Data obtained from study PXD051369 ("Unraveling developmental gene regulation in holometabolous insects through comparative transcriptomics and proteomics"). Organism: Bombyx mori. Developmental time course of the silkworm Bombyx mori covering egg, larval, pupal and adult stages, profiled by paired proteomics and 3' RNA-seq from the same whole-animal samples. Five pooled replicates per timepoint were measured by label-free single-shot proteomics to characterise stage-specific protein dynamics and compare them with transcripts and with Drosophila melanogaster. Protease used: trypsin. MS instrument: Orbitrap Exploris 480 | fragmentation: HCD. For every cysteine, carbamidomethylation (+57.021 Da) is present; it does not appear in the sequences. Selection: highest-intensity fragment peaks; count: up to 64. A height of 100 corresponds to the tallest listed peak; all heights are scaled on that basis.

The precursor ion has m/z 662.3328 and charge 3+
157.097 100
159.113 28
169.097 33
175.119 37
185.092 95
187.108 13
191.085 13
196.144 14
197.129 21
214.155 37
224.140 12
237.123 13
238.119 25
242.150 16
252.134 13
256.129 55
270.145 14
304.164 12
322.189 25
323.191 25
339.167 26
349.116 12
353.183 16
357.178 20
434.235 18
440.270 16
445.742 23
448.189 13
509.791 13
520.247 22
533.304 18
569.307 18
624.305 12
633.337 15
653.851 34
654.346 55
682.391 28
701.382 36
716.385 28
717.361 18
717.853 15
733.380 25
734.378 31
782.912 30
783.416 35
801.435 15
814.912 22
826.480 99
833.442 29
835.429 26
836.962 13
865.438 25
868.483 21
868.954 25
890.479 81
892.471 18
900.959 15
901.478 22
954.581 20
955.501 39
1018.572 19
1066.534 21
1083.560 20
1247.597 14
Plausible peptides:
1) SPATYSNM(ox)VKPM(ox)IVASTR (confidence 99%)
Molecular formula: C84H141N23O28S2; Calculated mass: 1983.9758 Da; Error: +0.4 ppm; Matched intensity: 56%; Cleavages seen: 9 of 17; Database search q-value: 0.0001
Matched peaks: {"157.097": "a2+", "175.119": "y1+", "185.092": "b2+", "238.119": "b3-H2O+", "252.134": "int PAT-H2O", "256.129": "b3+", "270.145": "int PAT", "339.167": "b4-H2O+", "349.116": "int SNM(ox)", "357.178": "b4+", "434.235": "y4+", "445.742": "y8++", "448.189": "int SNM(ox)V", "509.791": "y9++", "520.247": "b5+", "533.304": "y5+", "701.382": "y13-CH4SO++", "733.380": "y13++", "782.912": "y14-CH4SO++", "783.416": "y14-CH4SO++ 13C", "814.912": "y14++", "826.480": "y8-CH4SO+", "833.442": "y15-CH4SO++", "865.438": "y15++", "868.954": "y16-CH4SO++", "890.479": "y8+", "900.959": "y16++", "954.581": "y9-CH4SO+", "1018.572": "y9+"}